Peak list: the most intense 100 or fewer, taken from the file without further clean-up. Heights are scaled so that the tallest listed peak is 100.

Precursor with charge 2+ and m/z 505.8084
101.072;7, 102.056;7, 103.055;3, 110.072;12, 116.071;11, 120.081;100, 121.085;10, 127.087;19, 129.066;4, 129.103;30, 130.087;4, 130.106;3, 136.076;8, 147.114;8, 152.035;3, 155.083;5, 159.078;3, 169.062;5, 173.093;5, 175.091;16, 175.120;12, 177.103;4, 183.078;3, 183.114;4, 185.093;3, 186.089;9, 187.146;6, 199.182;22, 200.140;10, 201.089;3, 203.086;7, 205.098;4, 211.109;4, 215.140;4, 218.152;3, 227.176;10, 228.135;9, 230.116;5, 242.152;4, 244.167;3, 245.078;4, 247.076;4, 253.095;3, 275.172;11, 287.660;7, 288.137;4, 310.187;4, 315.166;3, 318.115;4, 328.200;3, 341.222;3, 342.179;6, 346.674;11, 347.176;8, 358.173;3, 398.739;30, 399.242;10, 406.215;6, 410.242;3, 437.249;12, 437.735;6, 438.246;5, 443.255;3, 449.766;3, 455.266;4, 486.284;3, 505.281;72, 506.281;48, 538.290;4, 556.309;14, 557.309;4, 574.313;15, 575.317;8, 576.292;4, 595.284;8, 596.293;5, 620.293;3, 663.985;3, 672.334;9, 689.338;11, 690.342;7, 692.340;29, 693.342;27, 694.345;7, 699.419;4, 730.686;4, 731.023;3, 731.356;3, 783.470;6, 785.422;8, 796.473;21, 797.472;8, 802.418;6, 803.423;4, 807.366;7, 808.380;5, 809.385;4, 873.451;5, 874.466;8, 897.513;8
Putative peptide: INNLIQAKP
Estimated probability: 0.90
Chemical formula: C45H79N13O13
Error: +10.1 ppm
Matched intensity: 9%
Source protein: 1-(5-phosphoribosyl)-5-amino-4-imidazole-carboxylate carboxylase (C3Y92_07460, A0A4P6HQ79)
Order not shown by the fragments: Q6-A7
What each peak is: 116.07: y1, 244.17: y2, 443.26: y4, 783.47: y7, 897.51: y8, 228.14: b2, 342.18: b3, 455.27: b4, 211.11: b2-NH3, 437.25: b4-H2O, 200.14: a2, 101.07: Q immonium

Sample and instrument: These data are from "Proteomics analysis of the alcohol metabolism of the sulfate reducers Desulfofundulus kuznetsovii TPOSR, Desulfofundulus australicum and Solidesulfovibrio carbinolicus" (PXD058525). Experimental condition: material: cells; genotype: wild type; treatment: electron donor: methanol; dose: 20 mM; medium: sulfate basal medium with cobalt and vitamin B12; time: mid-exponential phase. Proteins were digested with trypsin. Measured on Orbitrap Exploris 480 (HCD).